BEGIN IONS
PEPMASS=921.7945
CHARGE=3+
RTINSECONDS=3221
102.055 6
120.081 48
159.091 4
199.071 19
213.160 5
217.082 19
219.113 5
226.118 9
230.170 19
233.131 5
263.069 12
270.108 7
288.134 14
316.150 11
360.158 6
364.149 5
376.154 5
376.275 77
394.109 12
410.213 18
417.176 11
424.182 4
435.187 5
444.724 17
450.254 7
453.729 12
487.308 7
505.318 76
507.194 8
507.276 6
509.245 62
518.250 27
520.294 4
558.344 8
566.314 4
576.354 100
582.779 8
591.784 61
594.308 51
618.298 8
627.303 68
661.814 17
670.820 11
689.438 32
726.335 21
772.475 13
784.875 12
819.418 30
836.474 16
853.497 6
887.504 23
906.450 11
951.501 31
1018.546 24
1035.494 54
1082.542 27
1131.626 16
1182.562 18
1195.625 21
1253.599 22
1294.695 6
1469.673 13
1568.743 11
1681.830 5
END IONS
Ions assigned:
  376.275 y1 +K[TMT6plex]
  505.318 y2 +E
  576.354 y3 +A
  689.438 y4 +L
  836.474 y5 +M[Oxidation]
  951.501 y6 +D
  1082.542 y7 +M
  1195.625 y8 +L
  1294.695 y9 +V
  450.254 b2 +[TMT6plex]-GY
  507.276 b3 +G
  594.308 b4 +S
  819.418 b6 +PQ
  906.450 b7 +S
  1035.494 b8 +E
  1182.562 b9 +F
  1253.599 b10 +A
  1469.673 b12 +SE
  1568.743 b13 +V
  1681.830 b14 +L
  487.308 y2-H2O
  558.344 y3-H2O
  772.475 y5-CH4SO
  887.504 y6-CH4SO
  1018.546 y7-CH4SO
  1131.626 y8-CH4SO
  566.314 a4
  199.071 int. SE-H2O
  213.160 int. VL
  217.082 int. SE
  219.113 int. FA
  226.118 int. PQ
  263.069 int. DM[Oxidation]
  316.150 int. SEV
  360.158 int. LMD
  364.149 int. SEF
  376.154 int. DM[Oxidation]L
  394.109 int. MDM[Oxidation]
  435.187 int. SEFA
  507.194 int. LMDM[Oxidation]
  102.055 E immonium
  120.081 F immonium
  230.170 cleaved tag
Peptide call: [TMT6plex]-GYGSPQSEFASEVLMDM[Oxidation]LAEK[TMT6plex]
Probability: 99%
Theoretical neutral mass: 2762.3549 Da | Precursor mass error: +2.5 ppm | Explained intensity: 69% | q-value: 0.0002 | Residues whose order the peaks leave open: G1-Y2, P5-Q6, S11-E12

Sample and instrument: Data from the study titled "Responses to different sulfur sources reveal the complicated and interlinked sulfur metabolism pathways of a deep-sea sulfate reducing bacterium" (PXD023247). Source species: Oceanidesulfovibrio marinus. The sample: run type: fraction series; strain: CS1; material: cells. Protein digestion was performed with trypsin. Note that the data were acquired on Q Exactive Plus with HCD fragmentation.